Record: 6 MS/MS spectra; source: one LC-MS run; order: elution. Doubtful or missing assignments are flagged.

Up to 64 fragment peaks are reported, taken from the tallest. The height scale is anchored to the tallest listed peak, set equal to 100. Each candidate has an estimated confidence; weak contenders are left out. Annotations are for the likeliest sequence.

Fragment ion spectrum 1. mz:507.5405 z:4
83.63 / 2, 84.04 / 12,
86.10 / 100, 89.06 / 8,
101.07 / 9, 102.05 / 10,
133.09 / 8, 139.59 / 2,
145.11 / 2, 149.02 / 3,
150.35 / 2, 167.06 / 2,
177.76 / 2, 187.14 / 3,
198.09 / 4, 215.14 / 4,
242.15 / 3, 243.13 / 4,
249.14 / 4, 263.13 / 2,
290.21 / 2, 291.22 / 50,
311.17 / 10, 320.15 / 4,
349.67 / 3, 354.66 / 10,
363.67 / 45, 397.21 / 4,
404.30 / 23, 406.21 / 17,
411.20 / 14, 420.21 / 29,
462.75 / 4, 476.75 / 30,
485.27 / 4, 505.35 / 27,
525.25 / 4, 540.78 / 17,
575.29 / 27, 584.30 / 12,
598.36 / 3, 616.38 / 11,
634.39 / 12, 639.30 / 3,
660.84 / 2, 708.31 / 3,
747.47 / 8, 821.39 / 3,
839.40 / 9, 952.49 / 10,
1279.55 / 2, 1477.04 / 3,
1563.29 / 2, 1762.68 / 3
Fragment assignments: 84.04 immonium E-H2O, 86.10 immonium L/I, 101.07 immonium Q, 102.05 immonium E, 187.14 int(TL-CO), 215.14 int(TL), 242.15 int(LQ), 243.13 int(LE), 263.13 b3++, 291.22 y1, 320.15 b4++, 354.66 b5-H2O++, 363.67 b5++, 404.30 y2, 411.20 b6-H2O++, 420.21 b6++, 476.75 b7++, 505.35 y3, 525.25 b3, 540.78 b8++, 575.29 b9-H2O++, 584.30 b9++, 616.38 y4-H2O, 634.39 y4, 639.30 b4, 708.31 b5-H2O, 747.47 y5, 821.39 b6-H2O, 839.40 b6, 952.49 b7
Best match: [+144.1021]-NEHNSILQSLLETLK[+144.1021], almost certain
Modifications: an iTRAQ 4-plex tag on the N-terminus and an iTRAQ 4-plex tag on K15
Elemental formula: C83[13C]6H151N23[15N]2O28
Monoisotopic mass: 2026.1302 Da
Mass error: +1.3 ppm
Share of listed intensity explained: 83%
Neutral mass: 2026.133 Da

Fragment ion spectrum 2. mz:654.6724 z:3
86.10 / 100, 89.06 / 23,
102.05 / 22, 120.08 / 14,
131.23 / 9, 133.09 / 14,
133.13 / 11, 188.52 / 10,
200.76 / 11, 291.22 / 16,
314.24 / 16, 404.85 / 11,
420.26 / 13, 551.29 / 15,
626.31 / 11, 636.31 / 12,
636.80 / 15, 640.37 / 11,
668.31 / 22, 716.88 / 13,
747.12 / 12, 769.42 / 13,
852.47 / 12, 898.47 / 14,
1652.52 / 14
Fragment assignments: 86.10 immonium L/I, 102.05 immonium E, 291.22 y1, 420.26 y2, 551.29 y3, 640.37 b5, 769.42 b6, 898.47 b7
Best match: [+144.1021]-LPDAVEEAIEAEMEK[+144.1021], highly likely
Modifications: an iTRAQ 4-plex tag on the N-terminus and an iTRAQ 4-plex tag on K15
Elemental formula: C79[13C]6H140N18[15N]2O30S
Monoisotopic mass: 1960.9907 Da
Mass error: +2.4 ppm
Share of listed intensity explained: 47%
Neutral mass: 1960.995 Da

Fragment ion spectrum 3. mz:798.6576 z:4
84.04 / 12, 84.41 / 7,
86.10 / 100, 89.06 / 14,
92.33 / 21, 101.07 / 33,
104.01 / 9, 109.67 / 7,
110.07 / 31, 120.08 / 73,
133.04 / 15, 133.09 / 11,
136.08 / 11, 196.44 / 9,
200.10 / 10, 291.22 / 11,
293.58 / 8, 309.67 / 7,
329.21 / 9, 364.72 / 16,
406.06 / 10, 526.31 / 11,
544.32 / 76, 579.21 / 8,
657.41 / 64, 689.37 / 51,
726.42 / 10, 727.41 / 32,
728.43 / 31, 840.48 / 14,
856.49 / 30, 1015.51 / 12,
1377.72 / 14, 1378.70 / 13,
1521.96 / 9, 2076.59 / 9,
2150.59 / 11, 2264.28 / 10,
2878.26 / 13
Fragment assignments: 84.04 immonium E-H2O, 86.10 immonium L/I, 101.07 immonium Q, 110.07 immonium H, 120.08 immonium F, 133.04 immonium C(cam), 200.10 int(AQ), 526.31 b5-H2O, 544.32 b5, 657.41 b6, 689.37 y12++, 727.41 y6, 728.43 b7, 840.48 y7, 856.49 b8, 1377.72 y12, 1378.70 b12
Best match: [+144.1021]-LGGTALAQC[+57.0215]FSQLGEHPPDLDLPENLVR, highly likely
Modifications: an iTRAQ 4-plex tag on the N-terminus and carbamidomethylation on C9
Elemental formula: C137[13C]3H223N38[15N]O44S
Monoisotopic mass: 3190.6203 Da
Mass error: -5.9 ppm
Share of listed intensity explained: 72%
Neutral mass: 3190.601 Da

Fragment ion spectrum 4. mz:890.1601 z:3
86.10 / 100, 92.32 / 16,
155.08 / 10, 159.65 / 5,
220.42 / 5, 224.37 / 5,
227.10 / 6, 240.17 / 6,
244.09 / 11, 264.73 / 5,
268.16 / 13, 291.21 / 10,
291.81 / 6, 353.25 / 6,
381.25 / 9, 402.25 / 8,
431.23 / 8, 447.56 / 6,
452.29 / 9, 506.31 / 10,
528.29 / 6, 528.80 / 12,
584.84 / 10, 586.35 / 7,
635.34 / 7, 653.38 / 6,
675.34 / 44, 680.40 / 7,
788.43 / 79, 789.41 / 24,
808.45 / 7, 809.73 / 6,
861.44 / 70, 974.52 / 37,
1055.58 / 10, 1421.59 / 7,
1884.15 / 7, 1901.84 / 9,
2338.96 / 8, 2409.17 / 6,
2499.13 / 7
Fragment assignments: 86.10 immonium L/I, 155.08 int(PG), 227.10 int(PE), 244.09 int(DQ), 268.16 int(IPG), 291.21 y1, 381.25 int(IPGL), 402.25 y2-NH3, 431.23 y6++, 452.29 int(PGLLA), 506.31 y3, 528.29 y8-H2O++, 528.80 y8-NH3++, 635.34 y4, 675.34 b5, 788.43 b6, 861.44 y6, 974.52 y7, 1055.58 b9
Best match: [+144.1021]-TDLSNIPGLLAIDQVLPEESQK[+144.1021], highly likely
Modifications: an iTRAQ 4-plex tag on the N-terminus and an iTRAQ 4-plex tag on K22
Elemental formula: C112[13C]6H198N28[15N]2O39
Monoisotopic mass: 2667.4574 Da
Mass error: +0.4 ppm
Share of listed intensity explained: 73%
Neutral mass: 2667.458 Da

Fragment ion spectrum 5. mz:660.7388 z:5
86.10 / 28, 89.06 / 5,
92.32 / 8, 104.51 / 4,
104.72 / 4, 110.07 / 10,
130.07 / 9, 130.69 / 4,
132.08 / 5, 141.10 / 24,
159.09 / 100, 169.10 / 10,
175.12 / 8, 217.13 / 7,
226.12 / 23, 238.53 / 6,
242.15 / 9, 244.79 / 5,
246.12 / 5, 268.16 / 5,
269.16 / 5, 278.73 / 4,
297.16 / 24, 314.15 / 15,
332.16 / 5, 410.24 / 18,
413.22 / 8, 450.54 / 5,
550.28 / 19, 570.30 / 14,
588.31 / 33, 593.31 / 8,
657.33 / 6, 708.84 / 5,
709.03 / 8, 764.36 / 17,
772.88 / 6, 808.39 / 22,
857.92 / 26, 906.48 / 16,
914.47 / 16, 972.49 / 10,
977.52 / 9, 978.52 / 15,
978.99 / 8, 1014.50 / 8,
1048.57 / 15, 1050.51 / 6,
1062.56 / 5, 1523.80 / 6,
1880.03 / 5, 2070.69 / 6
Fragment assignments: 86.10 immonium L/I, 110.07 immonium H, 141.10 int(AP-CO), 159.09 immonium W, 169.10 int(AP), 175.12 y1, 226.12 int(PAG), 242.15 int(GAL), 297.16 int(QAP), 410.24 int(PAGAL), 413.22 y3, 550.28 y4, 570.30 b4-H2O, 588.31 b4, 593.31 y11++, 657.33 p-NH3^5, 708.84 y13++, 764.36 y14-NH3++, 772.88 y14++, 808.39 y15++, 857.92 y16++, 906.48 y8, 914.47 y17++, 972.49 b8-H2O, 977.52 y9, 978.52 y19++, 1048.57 y10, 1062.56 y21++
Best match: [+144.1021]-DLSQAPFSWPAGALVAQAC[+57.0215]HAATAALHTHR, almost certain
Modifications: an iTRAQ 4-plex tag on the N-terminus and carbamidomethylation on C19
Elemental formula: C143[13C]3H223N44[15N]O41S
Monoisotopic mass: 3298.6540 Da
Mass error: +1.1 ppm
Share of listed intensity explained: 77%
Neutral mass: 3298.658 Da

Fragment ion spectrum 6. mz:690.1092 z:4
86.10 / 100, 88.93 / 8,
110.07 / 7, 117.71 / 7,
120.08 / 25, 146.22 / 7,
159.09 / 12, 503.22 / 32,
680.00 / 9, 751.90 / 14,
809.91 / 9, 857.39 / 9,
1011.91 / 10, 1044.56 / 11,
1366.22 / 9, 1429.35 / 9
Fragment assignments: 86.10 immonium L/I, 110.07 immonium H, 159.09 immonium W, 503.22 b3, 751.90 y13++, 857.39 b6, 1044.56 y9
Best match: [+144.1021]-DQDWPALAVDLAHHLQVSEDVVR, about even
Neutral mass: 2756.408 Da

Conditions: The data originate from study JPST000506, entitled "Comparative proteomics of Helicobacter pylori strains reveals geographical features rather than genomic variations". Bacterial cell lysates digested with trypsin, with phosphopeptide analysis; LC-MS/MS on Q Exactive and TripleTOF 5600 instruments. Experimental condition: organism: Helicobacter pylori. The digest was prepared with trypsin.